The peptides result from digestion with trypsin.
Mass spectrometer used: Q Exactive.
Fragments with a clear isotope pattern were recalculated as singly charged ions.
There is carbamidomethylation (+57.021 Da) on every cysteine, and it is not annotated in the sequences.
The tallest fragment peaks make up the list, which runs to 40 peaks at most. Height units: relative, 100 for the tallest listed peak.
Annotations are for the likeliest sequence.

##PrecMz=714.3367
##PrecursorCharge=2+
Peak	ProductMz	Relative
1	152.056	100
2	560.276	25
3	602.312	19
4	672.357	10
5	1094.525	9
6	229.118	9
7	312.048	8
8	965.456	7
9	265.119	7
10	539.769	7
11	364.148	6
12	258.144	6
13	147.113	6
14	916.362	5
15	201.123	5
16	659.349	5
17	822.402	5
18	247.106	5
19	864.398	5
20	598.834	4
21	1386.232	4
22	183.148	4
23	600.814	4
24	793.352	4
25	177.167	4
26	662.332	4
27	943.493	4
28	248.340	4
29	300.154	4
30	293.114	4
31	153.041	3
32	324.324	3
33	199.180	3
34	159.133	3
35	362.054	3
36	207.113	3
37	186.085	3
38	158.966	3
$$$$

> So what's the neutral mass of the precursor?
M = (m/z − 1.00728) × 2 = 1426.659 Da.

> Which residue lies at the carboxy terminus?
Lysine [K].

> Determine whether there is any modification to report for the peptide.
None.

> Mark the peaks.
y1+ = 147.11, a2+ = 201.12, b2+ = 229.12, y2-NH3+ = 258.14, b3+ = 300.15, y5+ = 602.31, y8+ = 965.46

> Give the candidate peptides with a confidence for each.
LDAYTFDPETQK
Conf.: confident
Competing matches: -

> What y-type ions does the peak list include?
y1, y5 and y8.

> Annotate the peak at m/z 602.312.
What appears at m/z 602.312 is y5+, namely the last 5 residues (PETQK), charge 1+.

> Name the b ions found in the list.
b2 and b3.

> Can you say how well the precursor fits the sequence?
Theoretical m/z = 714.3381, thus error = -1.9 ppm.